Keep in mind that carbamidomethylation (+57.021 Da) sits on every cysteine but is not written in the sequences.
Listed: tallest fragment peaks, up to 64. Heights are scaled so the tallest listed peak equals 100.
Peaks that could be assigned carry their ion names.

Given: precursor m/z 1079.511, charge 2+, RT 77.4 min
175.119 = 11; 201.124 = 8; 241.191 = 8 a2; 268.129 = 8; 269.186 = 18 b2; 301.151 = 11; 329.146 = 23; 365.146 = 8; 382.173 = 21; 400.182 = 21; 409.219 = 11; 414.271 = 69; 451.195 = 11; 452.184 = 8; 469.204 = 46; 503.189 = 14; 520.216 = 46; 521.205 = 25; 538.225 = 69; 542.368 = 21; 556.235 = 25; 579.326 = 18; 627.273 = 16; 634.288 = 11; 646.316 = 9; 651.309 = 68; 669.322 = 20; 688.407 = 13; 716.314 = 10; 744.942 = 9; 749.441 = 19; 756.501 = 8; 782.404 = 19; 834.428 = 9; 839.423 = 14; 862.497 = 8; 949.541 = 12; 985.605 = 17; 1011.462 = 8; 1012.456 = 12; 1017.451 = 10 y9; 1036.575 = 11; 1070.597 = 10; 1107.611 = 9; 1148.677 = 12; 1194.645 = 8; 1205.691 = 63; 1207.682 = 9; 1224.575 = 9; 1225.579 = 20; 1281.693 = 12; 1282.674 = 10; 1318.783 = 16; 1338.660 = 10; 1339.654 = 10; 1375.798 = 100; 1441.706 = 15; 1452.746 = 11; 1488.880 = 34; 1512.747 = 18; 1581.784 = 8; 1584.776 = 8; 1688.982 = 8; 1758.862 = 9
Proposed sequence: [Acetyl]-LLIQAEQTSDGPNPCDMVK
Estimated probability: 0.35
Other possibilities: none

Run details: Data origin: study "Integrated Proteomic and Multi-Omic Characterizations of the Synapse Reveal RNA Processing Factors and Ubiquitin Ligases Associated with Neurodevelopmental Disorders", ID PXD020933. Organisms in this study: Homo sapiens and Mus musculus. PSD fractionation (sucrose/Triton/deoxycholate) or antibody immunoprecipitation from cortex lysate; SDS-PAGE, gel slices trypsin-digested, peptides extracted, stage-tip desalting; nanoLC (EASY-nLC1200) on Q Exactive Plus Orbitrap. Conditions of this sample: strain: hiPSC-derived induced neurons; material: induced neurons; time: 3 weeks; extract: postsynaptic density fraction. The proteins underwent trypsin digestion. Note that fragmentation was by HCD.